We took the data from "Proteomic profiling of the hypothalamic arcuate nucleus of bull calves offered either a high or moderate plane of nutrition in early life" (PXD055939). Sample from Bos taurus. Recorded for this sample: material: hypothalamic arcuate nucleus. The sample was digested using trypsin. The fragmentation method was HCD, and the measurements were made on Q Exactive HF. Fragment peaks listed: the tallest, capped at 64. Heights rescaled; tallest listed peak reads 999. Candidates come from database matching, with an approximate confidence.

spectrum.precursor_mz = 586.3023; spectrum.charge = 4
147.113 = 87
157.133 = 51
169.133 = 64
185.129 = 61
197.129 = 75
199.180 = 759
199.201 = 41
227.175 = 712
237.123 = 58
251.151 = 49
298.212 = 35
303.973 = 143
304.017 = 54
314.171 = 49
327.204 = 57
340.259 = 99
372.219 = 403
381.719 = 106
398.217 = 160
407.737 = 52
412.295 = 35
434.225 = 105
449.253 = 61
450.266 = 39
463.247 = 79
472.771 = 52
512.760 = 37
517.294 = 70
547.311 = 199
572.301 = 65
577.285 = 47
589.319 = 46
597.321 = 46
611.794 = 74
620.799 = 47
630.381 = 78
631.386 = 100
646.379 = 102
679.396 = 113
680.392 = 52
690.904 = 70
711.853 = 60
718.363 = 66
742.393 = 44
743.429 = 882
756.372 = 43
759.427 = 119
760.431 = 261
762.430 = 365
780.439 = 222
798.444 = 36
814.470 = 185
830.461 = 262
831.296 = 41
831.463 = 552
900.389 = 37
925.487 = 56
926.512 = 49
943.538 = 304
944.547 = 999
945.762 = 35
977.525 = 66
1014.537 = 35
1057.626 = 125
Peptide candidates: {"GESLHPVSDLFSELNISEIQK": 0.60}
Neutral mass: 2341.180 Da
Ion assignments: 147.113 y1, 517.294 y4, 831.463 y7, 944.547 y8, 472.771 y8^2, 756.372 b14^2, 572.301 y10-17^2
Probably mixed in: IHFPLATYAPVISAEK (3+, m/z 586.33): 251.151 b2, 398.217 b3, 434.225 y4, 547.311 y5, 646.379 y6, 679.396 b6, 743.429 y7, 780.439 b7, 814.470 y8, 977.525 y9, 1014.537 b9